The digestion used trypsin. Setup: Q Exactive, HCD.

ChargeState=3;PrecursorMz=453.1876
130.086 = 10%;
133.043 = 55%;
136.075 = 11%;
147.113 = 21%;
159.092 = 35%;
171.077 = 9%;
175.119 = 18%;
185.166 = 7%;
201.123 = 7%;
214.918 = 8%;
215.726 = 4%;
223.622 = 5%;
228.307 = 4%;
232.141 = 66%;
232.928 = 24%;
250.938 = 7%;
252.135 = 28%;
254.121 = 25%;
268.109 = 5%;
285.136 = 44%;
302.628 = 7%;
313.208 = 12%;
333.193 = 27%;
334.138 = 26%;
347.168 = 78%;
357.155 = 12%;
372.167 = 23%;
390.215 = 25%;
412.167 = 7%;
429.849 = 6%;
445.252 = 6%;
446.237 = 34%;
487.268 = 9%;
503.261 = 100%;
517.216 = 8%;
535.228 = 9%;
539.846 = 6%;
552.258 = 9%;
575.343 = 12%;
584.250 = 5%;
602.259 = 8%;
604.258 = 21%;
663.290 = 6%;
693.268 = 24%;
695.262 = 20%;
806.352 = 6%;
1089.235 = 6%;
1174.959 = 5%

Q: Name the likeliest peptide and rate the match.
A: FHSYC[Carbamidomethyl]C[Carbamidomethyl]P[Oxidation]GWK - 90%

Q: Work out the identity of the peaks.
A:
mz,ion
130.086,y1-NH3
133.043,imm C(cam)
136.075,imm Y
147.113,y1
159.092,imm W
171.077,int(P[Oxidation]G)
252.135,y4++
285.136,b2
333.193,y2
357.155,int(P[Oxidation]GW)
372.167,b3
390.215,y3
412.167,y6++
503.261,y4
517.216,b4-H2O
535.228,b4
663.290,y5
695.262,b5

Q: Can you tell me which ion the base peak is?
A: The signal at m/z 503.261 is annotated y4: the last 4 residues (PGWK), charge 1+.

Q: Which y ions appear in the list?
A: y1, y2, y3, y4, y5 and y6.